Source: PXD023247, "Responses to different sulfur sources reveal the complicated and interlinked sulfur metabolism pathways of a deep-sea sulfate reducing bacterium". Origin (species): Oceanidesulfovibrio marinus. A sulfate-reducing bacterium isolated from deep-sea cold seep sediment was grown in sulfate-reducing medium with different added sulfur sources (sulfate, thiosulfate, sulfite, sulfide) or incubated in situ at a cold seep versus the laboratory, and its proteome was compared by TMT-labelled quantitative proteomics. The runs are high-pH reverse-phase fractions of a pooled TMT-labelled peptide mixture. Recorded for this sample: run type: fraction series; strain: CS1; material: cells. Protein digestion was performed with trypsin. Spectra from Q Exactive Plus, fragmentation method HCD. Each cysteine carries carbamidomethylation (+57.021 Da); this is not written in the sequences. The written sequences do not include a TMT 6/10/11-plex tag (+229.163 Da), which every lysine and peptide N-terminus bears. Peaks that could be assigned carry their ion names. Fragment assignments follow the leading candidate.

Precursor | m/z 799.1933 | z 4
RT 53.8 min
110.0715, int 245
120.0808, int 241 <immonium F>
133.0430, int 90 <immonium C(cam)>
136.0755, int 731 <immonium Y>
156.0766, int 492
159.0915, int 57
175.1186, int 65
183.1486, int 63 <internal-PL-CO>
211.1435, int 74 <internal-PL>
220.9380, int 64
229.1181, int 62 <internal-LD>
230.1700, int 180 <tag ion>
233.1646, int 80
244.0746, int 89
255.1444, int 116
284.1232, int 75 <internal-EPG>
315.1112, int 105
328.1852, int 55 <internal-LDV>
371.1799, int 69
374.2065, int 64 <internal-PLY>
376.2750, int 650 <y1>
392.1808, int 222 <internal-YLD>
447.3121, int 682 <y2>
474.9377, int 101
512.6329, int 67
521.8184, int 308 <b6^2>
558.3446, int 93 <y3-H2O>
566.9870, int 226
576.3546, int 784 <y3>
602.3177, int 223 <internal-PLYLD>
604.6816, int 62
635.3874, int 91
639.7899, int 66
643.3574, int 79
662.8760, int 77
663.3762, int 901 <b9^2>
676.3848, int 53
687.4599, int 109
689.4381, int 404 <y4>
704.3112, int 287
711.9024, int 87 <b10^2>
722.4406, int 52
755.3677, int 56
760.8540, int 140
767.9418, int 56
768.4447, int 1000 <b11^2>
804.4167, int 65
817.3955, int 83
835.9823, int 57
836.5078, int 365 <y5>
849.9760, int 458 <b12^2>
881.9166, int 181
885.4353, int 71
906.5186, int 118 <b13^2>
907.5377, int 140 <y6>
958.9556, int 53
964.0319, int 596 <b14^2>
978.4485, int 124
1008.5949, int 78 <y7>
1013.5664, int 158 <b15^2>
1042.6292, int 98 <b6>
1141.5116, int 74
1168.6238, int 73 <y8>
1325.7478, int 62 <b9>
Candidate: TKEPGAPGEPLYLDVCTAFLEAK
Probability correct: 99%
Other possibilities: none in contention
Modifications: only the fixed ones
Molecular formula: C137[13C]12H236N29[15N]3O42S
Calculated mass: 3192.7349 Da
Error: +2.9 ppm
Intensity explained: 72%
Taxon: Oceanidesulfovibrio marinus
Neutral mass: 3192.744 Da
Order not fixed by the main ion series: T1-A6, P7-E9